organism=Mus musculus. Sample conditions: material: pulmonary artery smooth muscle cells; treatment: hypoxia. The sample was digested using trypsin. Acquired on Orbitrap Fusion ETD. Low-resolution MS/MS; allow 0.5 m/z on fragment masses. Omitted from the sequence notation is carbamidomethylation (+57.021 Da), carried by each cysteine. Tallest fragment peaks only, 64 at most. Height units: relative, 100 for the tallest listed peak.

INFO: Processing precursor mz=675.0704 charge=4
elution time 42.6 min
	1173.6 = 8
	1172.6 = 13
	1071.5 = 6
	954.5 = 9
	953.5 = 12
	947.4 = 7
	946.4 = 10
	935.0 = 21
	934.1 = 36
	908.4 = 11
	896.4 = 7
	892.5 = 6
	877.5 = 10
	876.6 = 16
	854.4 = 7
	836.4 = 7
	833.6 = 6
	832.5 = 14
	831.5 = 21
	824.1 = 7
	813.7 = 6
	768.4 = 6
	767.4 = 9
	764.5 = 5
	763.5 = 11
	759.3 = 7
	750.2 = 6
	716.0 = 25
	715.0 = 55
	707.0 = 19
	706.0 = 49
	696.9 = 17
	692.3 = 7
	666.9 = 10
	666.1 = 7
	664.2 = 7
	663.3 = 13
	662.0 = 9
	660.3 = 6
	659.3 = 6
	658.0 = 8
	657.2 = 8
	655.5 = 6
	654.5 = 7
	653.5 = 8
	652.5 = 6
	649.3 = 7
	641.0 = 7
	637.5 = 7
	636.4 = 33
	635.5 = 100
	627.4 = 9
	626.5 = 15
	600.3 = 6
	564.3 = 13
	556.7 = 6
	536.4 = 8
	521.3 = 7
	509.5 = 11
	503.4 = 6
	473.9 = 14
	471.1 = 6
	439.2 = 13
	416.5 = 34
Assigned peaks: y7++ = 416.5 | b5-H2O+ = 439.2 | y8++ = 473.9 | y4+ = 521.3 | b6-H2O+ = 536.4 | b12++ = 600.3 | y11++ or b13++ = 635.5 | b15++ = 715.0 | b16++ = 763.5 | y7+ = 831.5 | y7+ isotope = 832.5 | b18++ = 876.6 | b19++ = 934.1 | y8+ = 946.4 | y8+ isotope = 947.4 | y10+ = 1172.6 | y10+ isotope = 1173.6
Candidate: AGDGRPCPTAESASAPPEDPNVNFLK
Estimated confidence: fairly high
Error: +0.9 ppm | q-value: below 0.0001 | Protein match: Sequestosome-1 (Sqstm1, Q64337) | Species: Mus musculus | Precursor neutral mass: 2696.252 Da